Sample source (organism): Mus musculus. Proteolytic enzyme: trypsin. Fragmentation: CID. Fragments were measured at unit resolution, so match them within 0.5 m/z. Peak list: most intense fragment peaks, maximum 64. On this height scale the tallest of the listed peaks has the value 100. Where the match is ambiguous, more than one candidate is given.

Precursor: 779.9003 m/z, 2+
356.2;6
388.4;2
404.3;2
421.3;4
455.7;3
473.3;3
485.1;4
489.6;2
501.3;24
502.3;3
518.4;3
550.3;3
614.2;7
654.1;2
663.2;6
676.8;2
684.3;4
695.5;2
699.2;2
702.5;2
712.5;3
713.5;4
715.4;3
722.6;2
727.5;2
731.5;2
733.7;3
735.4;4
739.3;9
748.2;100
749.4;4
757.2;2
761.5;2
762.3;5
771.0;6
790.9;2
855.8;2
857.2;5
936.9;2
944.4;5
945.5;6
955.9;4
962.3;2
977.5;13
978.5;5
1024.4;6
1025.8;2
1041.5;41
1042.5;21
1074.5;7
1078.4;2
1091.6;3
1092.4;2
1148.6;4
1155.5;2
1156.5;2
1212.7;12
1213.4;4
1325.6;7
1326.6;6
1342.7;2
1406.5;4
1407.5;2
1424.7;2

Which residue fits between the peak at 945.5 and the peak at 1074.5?
The gap amounts to 129.0; the matching residue is glutamate (E) at residue mass 129.0.

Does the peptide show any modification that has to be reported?
Yes - a heavy SILAC label on K1, oxidation on M11 and a heavy SILAC label on K14.

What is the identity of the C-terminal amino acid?
K = lysine.

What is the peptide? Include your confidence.
1. K[Label:13C(6)]VLGNPSNEEM[Oxidation]NAK[Label:13C(6)] | very high, 99%

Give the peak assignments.
404.3  b4
485.1  y4
501.3  b5-NH3
502.3  b5-NH3 isotope
518.4  b5
614.2  y5
702.5  b7
944.4  y8
945.5  b9
1024.4  y9-NH3
1041.5  y9
1042.5  y9 isotope
1074.5  b10
1155.5  y10
1156.5  y10 isotope
1212.7  y11
1325.6  y12
1326.6  y12 isotope
1424.7  y13